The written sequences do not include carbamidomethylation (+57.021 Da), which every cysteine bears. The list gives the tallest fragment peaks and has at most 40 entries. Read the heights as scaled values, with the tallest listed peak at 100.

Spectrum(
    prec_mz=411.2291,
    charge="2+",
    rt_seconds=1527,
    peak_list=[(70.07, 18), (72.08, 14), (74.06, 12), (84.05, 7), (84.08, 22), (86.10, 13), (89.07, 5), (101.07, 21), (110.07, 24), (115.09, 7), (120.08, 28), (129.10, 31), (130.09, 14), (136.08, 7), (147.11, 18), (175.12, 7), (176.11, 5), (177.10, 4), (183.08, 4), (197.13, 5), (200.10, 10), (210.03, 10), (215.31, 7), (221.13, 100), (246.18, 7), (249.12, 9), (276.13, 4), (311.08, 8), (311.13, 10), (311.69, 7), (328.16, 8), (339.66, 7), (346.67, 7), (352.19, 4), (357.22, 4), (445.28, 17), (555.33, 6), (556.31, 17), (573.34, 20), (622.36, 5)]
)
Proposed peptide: TFQAQVK
Reliability: 98%
Modifications: none
Calculated monoisotopic mass: 820.4443 Da
Mass error: -0.8 ppm
Protein: Serine type protease, similar to Protease Do-like 1, chloroplast (Esi_0142_0050, D7FK95)
Measured neutral mass: 820.444 Da
Order not shown by the fragments: T1-F2, A4-Q5
Fragment assignments: 147.11 -> y1; 246.18 -> y2; 445.28 -> y4; 573.34 -> y5; 249.12 -> b2; 129.10 -> y1-H2O; 130.09 -> y1-NH3; 357.22 -> y3-NH3; 556.31 -> y5-NH3; 352.19 -> y6-NH3²⁺; 74.06 -> a1; 221.13 -> a2; 200.10 -> QA internal; 276.13 -> FQ internal; 328.16 -> QAQ internal; 72.08 -> imm(V); 84.05 -> imm(Q-NH3); 84.08 -> imm(K-NH3); 101.07 -> imm(Q); 120.08 -> imm(F)

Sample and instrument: The sample under study is from Ectocarpus siliculosus. Experimental condition: strain: Ec32; material: histones from isolated nuclei; extract: acid-extracted histones, SDS-PAGE gel band, protease digest. Digestion of the proteins employed trypsin. Acquisition: HCD on Q Exactive HF-X.